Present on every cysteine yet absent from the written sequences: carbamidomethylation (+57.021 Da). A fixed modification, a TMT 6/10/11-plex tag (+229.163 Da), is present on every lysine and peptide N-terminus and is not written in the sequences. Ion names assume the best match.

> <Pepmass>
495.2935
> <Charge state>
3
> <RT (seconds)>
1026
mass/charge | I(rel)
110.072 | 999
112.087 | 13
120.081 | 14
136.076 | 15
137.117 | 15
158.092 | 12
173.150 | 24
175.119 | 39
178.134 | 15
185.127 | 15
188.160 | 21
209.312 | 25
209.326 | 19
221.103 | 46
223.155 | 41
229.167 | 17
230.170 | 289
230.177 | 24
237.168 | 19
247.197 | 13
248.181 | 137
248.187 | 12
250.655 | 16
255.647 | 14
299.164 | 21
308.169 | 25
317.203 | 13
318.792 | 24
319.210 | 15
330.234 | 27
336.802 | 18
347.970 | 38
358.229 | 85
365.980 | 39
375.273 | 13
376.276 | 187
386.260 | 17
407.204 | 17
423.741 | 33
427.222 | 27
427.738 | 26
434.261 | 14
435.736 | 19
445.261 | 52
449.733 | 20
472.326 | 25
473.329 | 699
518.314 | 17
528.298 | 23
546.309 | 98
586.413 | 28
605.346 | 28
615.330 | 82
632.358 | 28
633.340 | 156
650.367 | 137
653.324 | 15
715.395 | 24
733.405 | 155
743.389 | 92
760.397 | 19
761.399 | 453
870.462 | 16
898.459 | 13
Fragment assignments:
y1: 376.276
y2: 473.329
y2^2+: 237.168
y3: 586.413
b1: 358.229
b2: 445.261
b3: 546.309
b4: 633.340
b5: 761.399
b6: 898.459
b6^2+: 449.733
b3-H2O: 528.298
b4-H2O: 615.330
b5-H2O: 743.389
a1: 330.234
a3: 518.314
a4: 605.346
a5: 733.405
a6: 870.462
H immonium: 110.072
tag ion: 230.170
Rank 1: QSTSQHIPK
How sure: confident
Modifications: only the fixed ones | Bonds covered: 8 of 8 | Species: Homo sapiens | Neutral mass: 1482.859 Da

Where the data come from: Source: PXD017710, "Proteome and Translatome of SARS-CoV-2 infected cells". Source organism: Homo sapiens. Conditions of this sample: run type: fraction series; material: cells; fraction: 8. The protein sample was treated with trypsin for digestion. Mass spectrometer: Q Exactive HF. Fragmentation method: HCD.